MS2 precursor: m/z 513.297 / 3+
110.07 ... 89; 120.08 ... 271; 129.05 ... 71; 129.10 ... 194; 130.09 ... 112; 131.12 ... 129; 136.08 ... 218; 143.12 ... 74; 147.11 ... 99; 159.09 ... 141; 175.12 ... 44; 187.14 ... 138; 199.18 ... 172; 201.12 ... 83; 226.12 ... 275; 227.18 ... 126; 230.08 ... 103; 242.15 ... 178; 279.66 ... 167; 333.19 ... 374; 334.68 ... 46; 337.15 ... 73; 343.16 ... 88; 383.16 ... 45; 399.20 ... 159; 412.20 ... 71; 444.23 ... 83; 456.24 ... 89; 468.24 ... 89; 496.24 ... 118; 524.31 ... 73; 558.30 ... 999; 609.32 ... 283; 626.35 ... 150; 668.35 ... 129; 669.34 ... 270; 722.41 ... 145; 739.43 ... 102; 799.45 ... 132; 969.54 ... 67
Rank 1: LLDNIGILQPQWK, probability 99%
Modified residues: none
Bonds covered: 8 of 12
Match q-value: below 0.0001
Neutral mass: 1536.869 Da
Residues whose order the peaks leave open: D3-N4, L8-Q9, P10-Q11
Ion assignments: 129.10 [y(1)-H2O]; 130.09 [y(1)-NH3]; 147.11 [y(1)]; 159.09 [imm. W]; 199.18 [a(2)]; 226.12 [internal QP]; 227.18 [b(2)]; 230.08 [internal DN]; 242.15 [internal LQ]; 279.66 [y(4)++]; 333.19 [y(2)]; 343.16 [internal LDN]; 412.20 [internal PQW]; 444.23 [y(3)-NH3]; 456.24 [b(4)]; 558.30 [y(4)]; 609.32 [b(6)-NH3]; 626.35 [b(6)]; 669.34 [y(5)-NH3]; 722.41 [b(7)-NH3]; 739.43 [b(7)]; 799.45 [y(6)]; 969.54 [y(8)]

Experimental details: The sample was obtained from Nematostella vectensis. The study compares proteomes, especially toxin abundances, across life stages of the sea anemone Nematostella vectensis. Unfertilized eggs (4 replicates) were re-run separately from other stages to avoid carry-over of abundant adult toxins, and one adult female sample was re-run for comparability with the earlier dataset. Protease: trypsin. Fragmentation was carried out by HCD, with Q Exactive as the instrument.